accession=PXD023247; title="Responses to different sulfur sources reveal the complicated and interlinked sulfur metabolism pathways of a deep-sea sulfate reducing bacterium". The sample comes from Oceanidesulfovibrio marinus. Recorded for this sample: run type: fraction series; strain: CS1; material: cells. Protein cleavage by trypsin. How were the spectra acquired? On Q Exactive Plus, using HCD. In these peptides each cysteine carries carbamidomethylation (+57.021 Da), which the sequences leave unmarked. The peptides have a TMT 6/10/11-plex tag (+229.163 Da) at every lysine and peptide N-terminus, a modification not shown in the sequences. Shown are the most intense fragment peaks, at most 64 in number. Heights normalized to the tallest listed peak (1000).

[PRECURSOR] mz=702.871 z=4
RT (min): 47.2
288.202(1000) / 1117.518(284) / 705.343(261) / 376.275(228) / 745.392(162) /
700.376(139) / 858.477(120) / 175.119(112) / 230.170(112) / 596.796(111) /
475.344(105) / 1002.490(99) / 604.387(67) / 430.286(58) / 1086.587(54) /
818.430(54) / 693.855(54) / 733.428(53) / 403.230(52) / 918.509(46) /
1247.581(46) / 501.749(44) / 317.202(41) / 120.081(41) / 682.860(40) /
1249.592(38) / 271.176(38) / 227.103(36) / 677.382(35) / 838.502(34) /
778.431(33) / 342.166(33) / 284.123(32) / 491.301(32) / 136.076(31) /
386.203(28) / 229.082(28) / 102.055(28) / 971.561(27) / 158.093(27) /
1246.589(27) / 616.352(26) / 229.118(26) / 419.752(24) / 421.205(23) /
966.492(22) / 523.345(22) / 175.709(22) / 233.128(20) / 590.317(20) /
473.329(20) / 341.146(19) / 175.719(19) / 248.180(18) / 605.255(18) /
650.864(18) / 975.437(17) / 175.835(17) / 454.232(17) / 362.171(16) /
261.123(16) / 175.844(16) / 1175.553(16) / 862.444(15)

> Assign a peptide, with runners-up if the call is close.
1) SLGEELIDPYTNESLGQEEVK (confidence 99%)

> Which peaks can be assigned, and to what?
376.275: y1
475.344: y2
604.387: y3
733.428: y4
918.509: y6
317.202: b1
430.286: b2
616.352: b4
745.392: b5
858.477: b6
971.561: b7
1086.587: b8
362.171: internal PYT
386.203: internal SLGQ
605.255: internal PYTNE
102.055: imm(E)
136.076: imm(Y)
230.170: cleaved tag

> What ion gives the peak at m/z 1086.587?
The peak at m/z 1086.587 belongs to b8, i.e. the first 8 residues (SLGEELID), charge 1+.

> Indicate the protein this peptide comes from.
Curli production assembly/transport component CsgG (E8L03_15730, A0ABX6NI27), residues 336 to 356; the same sequence is also encoded elsewhere (other genes: 1).

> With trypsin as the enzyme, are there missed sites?
No.

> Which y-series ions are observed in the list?
y1, y2, y3, y4 and y6.